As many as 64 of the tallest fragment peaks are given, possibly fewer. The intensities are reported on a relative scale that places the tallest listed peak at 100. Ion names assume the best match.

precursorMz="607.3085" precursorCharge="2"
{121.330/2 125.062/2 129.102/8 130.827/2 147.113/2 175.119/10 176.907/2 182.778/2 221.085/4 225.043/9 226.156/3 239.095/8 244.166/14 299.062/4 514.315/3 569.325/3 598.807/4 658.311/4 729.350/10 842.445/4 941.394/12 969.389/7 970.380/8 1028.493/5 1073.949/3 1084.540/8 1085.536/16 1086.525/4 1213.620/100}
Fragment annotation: y1 = 175.119, y5 = 658.311, y6 = 729.350, y7 = 842.445, y9 = 1028.493, y10 = 1085.536, parent-NH3++ = 598.807, parent = 1213.620
Sequences that fit:
  KGGELASC[+57.0215]VHR (0.99)
Monoisotopic mass: 1212.6033 Da | Share of listed intensity explained: 58% | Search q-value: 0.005 | Neutral mass: 1212.602 Da

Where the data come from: The study's record names Spodoptera frugiperda and Trichoplusia ni. The proteins had been digested by trypsin. Fragment m/z values are singly charged equivalents where a charge could be assigned, and as recorded otherwise.